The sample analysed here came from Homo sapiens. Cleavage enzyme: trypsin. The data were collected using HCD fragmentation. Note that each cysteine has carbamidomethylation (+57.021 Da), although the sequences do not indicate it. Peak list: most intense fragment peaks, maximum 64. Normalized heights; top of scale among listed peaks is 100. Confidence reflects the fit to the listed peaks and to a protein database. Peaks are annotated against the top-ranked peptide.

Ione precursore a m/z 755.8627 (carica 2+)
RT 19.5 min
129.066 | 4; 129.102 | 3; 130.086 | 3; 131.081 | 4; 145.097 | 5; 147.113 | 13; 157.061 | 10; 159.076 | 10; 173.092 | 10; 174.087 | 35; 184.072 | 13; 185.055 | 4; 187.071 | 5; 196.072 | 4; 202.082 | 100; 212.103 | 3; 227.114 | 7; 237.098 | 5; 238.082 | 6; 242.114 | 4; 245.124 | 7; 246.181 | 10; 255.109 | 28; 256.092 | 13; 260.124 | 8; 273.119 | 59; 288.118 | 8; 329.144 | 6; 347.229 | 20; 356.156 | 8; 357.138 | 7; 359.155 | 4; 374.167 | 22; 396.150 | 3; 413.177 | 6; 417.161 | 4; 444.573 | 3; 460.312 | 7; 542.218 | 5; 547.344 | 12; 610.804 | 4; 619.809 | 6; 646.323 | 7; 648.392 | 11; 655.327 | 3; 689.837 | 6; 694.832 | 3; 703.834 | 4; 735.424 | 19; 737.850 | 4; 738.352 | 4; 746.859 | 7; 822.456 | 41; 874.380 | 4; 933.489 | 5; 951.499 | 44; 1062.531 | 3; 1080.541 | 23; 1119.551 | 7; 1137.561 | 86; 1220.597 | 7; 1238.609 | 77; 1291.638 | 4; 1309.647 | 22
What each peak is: 129.102 y1-H2O+; 130.086 y1-NH3+; 131.081 internal SA-CO; 145.097 internal AT-CO; 147.113 y1+; 159.076 internal SA; 173.092 internal AT; 174.087 a2+; 184.072 b2-H2O+; 185.055 b2-NH3+; 187.071 internal GE; 202.082 b2+; 242.114 internal SAT-H2O; 245.124 a3+; 246.181 y2+; 255.109 b3-H2O+; 256.092 b3-NH3+; 260.124 internal SAT; 273.119 b3+; 288.118 internal TGE; 347.229 y3+; 356.156 b4-H2O+; 357.138 b4-NH3+; 359.155 internal ATGE; 374.167 b4+; 413.177 b5-H2O+; 417.161 internal TGEE; 460.312 y4+; 542.218 b6-H2O+; 547.344 y5+; 610.804 y12-H2O++; 619.809 y12++; 646.323 y13-H2O++; 648.392 y6+; 655.327 y13++; 689.837 y14-H2O++; 735.424 y7+; 746.859 parent-H2O++; 822.456 y8+; 933.489 y9-H2O+; 951.499 y9+; 1062.531 y10-H2O+; 1080.541 y10+; 1119.551 y11-H2O+; 1137.561 y11+; 1220.597 y12-H2O+; 1238.609 y12+; 1291.638 y13-H2O+; 1309.647 y13+
Peptide: NSATGEESSTSLTVK (0.99)
Molecular formula: C60H103N17O28
Calculated monoisotopic mass: 1509.7158 Da
Mass error: -3.3 ppm
Intensity explained: 92%
Bond coverage: 13 of 14
Protein match: Pregnancy-specific beta-1-glycoprotein 2 (PSG2, P11465)